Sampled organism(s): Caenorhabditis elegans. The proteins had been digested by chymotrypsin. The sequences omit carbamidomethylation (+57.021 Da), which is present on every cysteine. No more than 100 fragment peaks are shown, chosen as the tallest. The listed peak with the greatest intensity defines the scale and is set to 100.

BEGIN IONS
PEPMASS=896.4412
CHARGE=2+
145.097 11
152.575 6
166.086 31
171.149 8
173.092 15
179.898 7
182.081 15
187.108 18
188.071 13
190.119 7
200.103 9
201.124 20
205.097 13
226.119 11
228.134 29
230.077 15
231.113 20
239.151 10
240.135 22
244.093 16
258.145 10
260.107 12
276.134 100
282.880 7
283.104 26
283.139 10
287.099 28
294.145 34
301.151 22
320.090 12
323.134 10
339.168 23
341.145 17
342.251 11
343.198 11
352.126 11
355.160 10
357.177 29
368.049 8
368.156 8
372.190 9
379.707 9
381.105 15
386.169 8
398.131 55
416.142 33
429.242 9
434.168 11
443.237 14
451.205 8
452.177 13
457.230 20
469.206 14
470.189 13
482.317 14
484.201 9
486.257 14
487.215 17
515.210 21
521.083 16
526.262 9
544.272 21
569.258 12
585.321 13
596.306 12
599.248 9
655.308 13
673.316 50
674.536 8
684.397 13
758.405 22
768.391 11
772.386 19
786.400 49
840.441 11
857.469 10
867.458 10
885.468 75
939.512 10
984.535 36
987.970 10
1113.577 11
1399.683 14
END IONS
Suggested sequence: TAQKDEIVVEGNDVQF
Conf.: firm
Mods: none
Elemental formula: C77H122N20O29
Mass error: -0.5 ppm
Intensity explained: 46%
Bonds covered: 11 of 15
Protein match: Large ribosomal subunit protein uL6 (rpl-9, Q95Y90)
Protein positions: 136-151
Taxon: Caenorhabditis elegans
Precursor neutral mass: 1790.868 Da
Residues whose order the peaks leave open: T1-A2, G11-V14
Assignments: y_2-H2O (276.134) | b_8 (885.468) | b_6 (673.316) | b_7 (786.400) | b_9 (984.535) | y_2 (294.145) | internal EGND (416.142) | y_1 (166.086) | internal GND (287.099) | a_7 (758.405) | b_3 (301.151) | b_5 (544.272) | internal DEIV (457.230) | b_2 (173.092) | b_8 2+ (443.237) | internal KDEI (486.257) | b_6-H2O (655.308) | b_7-H2O (768.391) | a_2 (145.097) | b_10 (1113.577) | b_3-H2O (283.139) | a_8 (857.469) | b_8-H2O (867.458) | internal QKD (372.190) | b_5-H2O (526.262) | b_4 (429.242) | internal GNDV (386.169)